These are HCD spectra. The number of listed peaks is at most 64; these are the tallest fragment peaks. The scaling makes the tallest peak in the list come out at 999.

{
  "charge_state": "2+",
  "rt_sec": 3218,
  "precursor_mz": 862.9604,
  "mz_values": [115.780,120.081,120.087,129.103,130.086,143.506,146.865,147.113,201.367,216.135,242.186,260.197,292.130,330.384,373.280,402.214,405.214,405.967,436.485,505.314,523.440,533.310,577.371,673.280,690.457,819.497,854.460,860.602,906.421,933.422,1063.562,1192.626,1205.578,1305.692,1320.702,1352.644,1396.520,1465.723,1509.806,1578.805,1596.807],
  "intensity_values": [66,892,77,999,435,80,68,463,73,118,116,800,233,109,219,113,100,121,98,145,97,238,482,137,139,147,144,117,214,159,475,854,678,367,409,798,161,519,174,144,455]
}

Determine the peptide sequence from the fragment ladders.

The precursor ion at m/z 862.9604 carries charge 2+, so its neutral mass is 1723.906 Da.

y series | from C-terminus | start H2O + H+ (19.018):
y1 147.113: +128.095 = K
y2 260.197: +113.084 = L/I
y3 373.280: +113.083 = L/I
y5 577.371: +204.091 = a mass that would fit F + G
y6 690.457: +113.086 = L/I
y7 819.497: +129.040 = E
y9 1063.562: +244.065 = a mass that would fit D + E
y11 1305.692: +242.130 = a mass that would fit E + L/I, or K + N
y? 1596.807: +291.115 = a mass that would fit Q + Y
From: last y ion; to: whole peptide (MH+); difference: 128.11 = K

b ladder, read from the N-terminal end, beginning with a proton (1.007):
b2 216.135: +215.128 = a mass that would fit K + S
b? 533.310: +317.175 = a gap of unknown composition
b? 906.421: +373.111 = a gap of unknown composition
b? 1205.578: +299.157 = a mass that would fit L/I + W
b? 1352.644: +147.066 = F
b? 1465.723: +113.079 = L/I
b? 1578.805: +113.082 = L/I
Last b ion to MH+ minus water: 128.10 = K

Joining the ladders at b 216.135 and y 1596.807: 87.02 = S
Joining the ladders at b 216.135 and y 1305.692: 204.09 = a mass that would fit F + G
Joining the ladders at b 533.310 and y 1305.692: 113.08 = L/I
Joining the ladders at b 533.310 and y 1063.562: 129.05 = E
Joining the ladders at b 1205.578 and y 577.371: 57.03 = G

Partial sequence: KS{204.09}LE{244.065}ELGFLLK. L is written for L/I.

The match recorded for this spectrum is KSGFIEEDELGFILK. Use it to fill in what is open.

204.09: GF, 204.090 by calculation
244.065: ED, 244.070 by calculation
Whole peptide: calculated 1723.903 Da, measured 1723.906.

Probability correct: 99%
Ions assigned: 129.103 [y1-H2O]; 120.081 [imm F]; 1192.626 [y10]; 260.197 [y2]; 1352.644 [b12]; 1205.578 [b11]; 1465.723 [b13]; 577.371 [y5]; 1063.562 [y9]; 147.113 [y1]; 1596.807 [y14]; 130.086 [y1-NH3]; 1305.692 [y11]; 533.310 [b5]; 292.130 [internal SGF]; 373.280 [y3]; 906.421 [b8]; 1509.806 [y13]; 819.497 [y7]; 505.314 [a5]; 1578.805 [b14]; 854.460 [p-NH3++]; 690.457 [y6]; 216.135 [b2]; 242.186 [y2-H2O]; 402.214 [b4-H2O]; 405.214 [internal SGFI]